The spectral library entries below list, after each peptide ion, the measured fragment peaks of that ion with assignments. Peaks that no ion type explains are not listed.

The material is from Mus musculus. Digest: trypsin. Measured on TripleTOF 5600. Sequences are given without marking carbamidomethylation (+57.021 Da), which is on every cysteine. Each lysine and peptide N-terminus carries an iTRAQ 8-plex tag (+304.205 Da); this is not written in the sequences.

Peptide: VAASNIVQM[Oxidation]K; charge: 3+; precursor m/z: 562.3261
```text
305.210, 19 (whole tag)
376.284, 8 (a1)
404.274, 55 (b1)
451.312, 34 (y1)
475.311, 60 (b2)
534.349, 20 (y2-CH4SO)
546.355, 8 (b3)
598.346, 11 (y2)
615.371, 21 (b4-H2O)
633.378, 16 (b4)
662.403, 12 (y3-CH4SO)
709.378, 13 (y3-NH3)
726.406, 12 (y3)
729.411, 10 (b5-H2O)
747.420, 100 (b5)
832.512, 10 (a6)
860.512, 20 (b6)
959.582, 6 (b7)
```
Confidence: 0.99

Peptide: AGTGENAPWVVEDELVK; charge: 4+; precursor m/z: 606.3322
```text
102.054, 8 (imm(E))
159.091, 15 (imm(W))
187.071, 6 (int GE)
227.064, 8 (int ED-H2O)
229.118, 10 (int VE)
245.076, 13 (int ED)
256.144, 30 (int PW-CO)
284.138, 56 (int PW)
305.211, 21 (whole tag)
376.246, 38 (b1)
433.267, 19 (b2)
451.314, 100 (y1)
516.302, 9 (b3-H2O)
534.314, 15 (b3)
550.381, 43 (y2)
573.320, 13 (b4-H2O)
591.337, 21 (b4)
692.383, 7 (a5)
720.376, 37 (b5)
726.342, 6 (int PWVVED)
834.424, 53 (b6)
877.464, 16 (a7)
905.454, 59 (b7)
1188.581, 9 (b9)
```
Confidence: 0.99

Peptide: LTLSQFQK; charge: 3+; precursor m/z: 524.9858
```text
101.071, 12 (imm(Q))
305.210, 30 (whole tag)
390.298, 14 (a1)
418.292, 100 (b1)
451.314, 90 (y1)
501.328, 68 (b2-H2O)
519.337, 50 (b2)
561.361, 11 (y2-H2O)
562.344, 29 (y2-NH3)
579.378, 19 (y2)
604.424, 10 (a3)
614.406, 14 (b3-H2O)
632.424, 33 (b3)
701.445, 27 (b4-H2O)
719.461, 14 (b4)
726.436, 19 (y3)
829.503, 16 (b5-H2O)
847.522, 12 (b5)
```
Confidence: 0.99